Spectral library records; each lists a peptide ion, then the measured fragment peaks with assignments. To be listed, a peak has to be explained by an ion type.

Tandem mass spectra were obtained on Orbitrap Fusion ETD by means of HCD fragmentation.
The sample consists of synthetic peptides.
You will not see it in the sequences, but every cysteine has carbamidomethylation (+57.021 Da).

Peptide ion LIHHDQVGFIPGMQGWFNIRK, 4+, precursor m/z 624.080
    120.081 (I=34) Imm-F
    147.112 (I=6) y_1
    155.081 (I=5) internal PG
    199.180 (I=6) a_2
    205.096 (I=6) internal GF
    372.692 (I=7) b_6++
    414.180 (I=6) internal PGMQ
    445.232 (I=14) y_11+++
    450.738 (I=14) b_8++
    524.271 (I=19) b_9++
    530.337 (I=6) y_4
    616.316 (I=6) b_5
    618.821 (I=7) y_10++
    619.318 (I=7) y_10++ M+1
    658.830 (I=7) y_11-NH3++
    667.344 (I=100) y_11++
    677.408 (I=7) y_5
    723.884 (I=6) y_12++
    744.386 (I=8) b_6
    900.464 (I=14) b_8
    920.508 (I=17) y_7
    1019.537 (I=6) a_9
    1047.533 (I=17) b_9
    1048.557 (I=13) y_8
    1160.624 (I=5) b_10
    1333.680 (I=5) y_11
Chance of being right: 99%

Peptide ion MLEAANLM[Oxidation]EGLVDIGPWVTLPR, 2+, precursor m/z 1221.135
    175.118 (I=9) y_1
    217.137 (I=11) a_2
    245.132 (I=12) b_2
    272.171 (I=55) y_2
    314.170 (I=6) internal LEA
    374.174 (I=15) b_3
    375.170 (I=7) internal NLM[Oxidation]
    385.204 (I=7) internal LEAA
    385.256 (I=16) y_3
    445.212 (I=11) b_4
    486.302 (I=35) y_4
    516.253 (I=6) b_5
    585.372 (I=11) y_5
    613.260 (I=15) b_6-NH3
    630.290 (I=10) b_6
    726.343 (I=11) b_7-NH3
    743.372 (I=19) b_7
    868.504 (I=28) y_7
    925.524 (I=100) y_8
    1038.603 (I=39) y_9
    1153.636 (I=58) y_10
    1252.697 (I=33) y_11
    1365.794 (I=10) y_12
    1422.815 (I=32) y_13
    1534.838 (I=6) y_14-NH3
    1551.853 (I=20) y_14
    1634.883 (I=15) y_15-CH4SO
    1635.908 (I=11) y_15-CH4SO M+1
    1698.903 (I=10) y_15
Chance of being right: 99%

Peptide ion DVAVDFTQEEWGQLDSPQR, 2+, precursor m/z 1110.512
    120.081 (I=12) Imm-F
    175.119 (I=19) y_1
    187.107 (I=12) a_2
    215.102 (I=65) b_2
    286.139 (I=100) b_3
    400.230 (I=15) y_3
    487.261 (I=92) y_4
    602.286 (I=23) y_5
    715.368 (I=14) y_6
    843.436 (I=13) y_7
    900.450 (I=90) y_8
    1086.529 (I=43) y_9
    1215.581 (I=20) y_10
    1344.615 (I=23) y_11
    1472.688 (I=14) y_12
    1473.707 (I=15) y_12 M+1
    1573.709 (I=13) y_13
Chance of being right: 99%

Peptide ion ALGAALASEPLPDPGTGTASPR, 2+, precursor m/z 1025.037
    185.128 (I=3) b_2
    200.102 (I=3) internal GAA
    211.144 (I=3) internal PL
    242.149 (I=7) b_3
    256.165 (I=4) internal AAL
    272.172 (I=6) y_2
    285.191 (I=3) a_4
    313.186 (I=9) b_4
    356.229 (I=11) a_5
    359.203 (I=4) y_3
    384.224 (I=25) b_5
    469.312 (I=9) a_6
    497.308 (I=14) b_6
    540.347 (I=4) a_7
    568.342 (I=7) b_7
    637.365 (I=3) b_8-H2O
    766.408 (I=4) b_9-H2O
    784.423 (I=3) b_9
    843.431 (I=100) y_9
    1055.512 (I=24) y_11
    1265.647 (I=60) y_13
    1394.688 (I=6) y_14
    1481.721 (I=14) y_15
    1552.752 (I=8) y_16
Chance of being right: 99%

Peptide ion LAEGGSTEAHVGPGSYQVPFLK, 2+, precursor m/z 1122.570
    129.102 (I=3) y_1-H2O
    147.113 (I=5) y_1
    185.128 (I=4) b_2
    217.134 (I=7) internal PF-CO
    245.128 (I=21) internal PF
    260.196 (I=16) y_2
    358.212 (I=14) internal PFL
    407.264 (I=5) y_3
    504.317 (I=100) y_4
    603.386 (I=8) y_5
    727.326 (I=3) b_8-H2O
    788.388 (I=4) a_9
    798.364 (I=4) b_9-H2O
    812.372 (I=4) b_17-H2O++
    816.372 (I=5) b_9
    821.383 (I=5) b_17++
    870.912 (I=5) b_18++
    925.442 (I=16) a_10
    926.458 (I=4) a_10 M+1
    953.430 (I=27) b_10
    965.983 (I=5) y_19++
    966.484 (I=7) y_19++ M+1
    1024.501 (I=7) a_11
    1052.499 (I=28) b_11
    1109.523 (I=11) b_12
    1113.569 (I=5) prec-H2O++
    1114.059 (I=10) prec-NH3++
    1135.614 (I=9) y_10
    1192.636 (I=30) y_11
    1291.699 (I=8) y_12
    1428.756 (I=8) y_13
    1429.783 (I=5) y_13 M+1
    1499.809 (I=4) y_14
    1641.752 (I=6) b_17
    1740.814 (I=8) b_18
    1741.803 (I=11) b_18 M+1
Chance of being right: 99%

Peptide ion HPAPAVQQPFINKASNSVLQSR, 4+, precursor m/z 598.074
    101.071 (I=18) Imm-Q
    120.081 (I=7) Imm-F
    228.134 (I=6) internal VQ
    235.119 (I=11) b_2
    245.128 (I=14) y_2-NH3
    257.124 (I=8) internal QQ
    287.162 (I=8) b_6++
    351.191 (I=7) b_7++
    390.209 (I=7) y_3
    456.233 (I=8) b_5-H2O
    474.246 (I=45) b_5
    503.293 (I=21) y_4
    520.956 (I=15) y_14+++
    521.288 (I=16) y_14+++ M+1
    545.315 (I=6) a_6
    555.305 (I=19) b_6-H2O
    573.315 (I=41) b_6
    602.330 (I=12) y_11++
    658.864 (I=15) y_12++
    683.359 (I=7) b_7-H2O
    689.395 (I=6) y_6
    701.371 (I=20) b_7
    772.412 (I=13) y_14-NH3++
    780.927 (I=100) y_14++
    829.430 (I=11) b_8
    835.950 (I=7) y_15-H2O++
    836.448 (I=25) y_15-NH3++
    890.467 (I=15) y_8
    961.508 (I=22) y_9
    1089.596 (I=5) y_10
    1203.638 (I=7) y_11
Chance of being right: 99%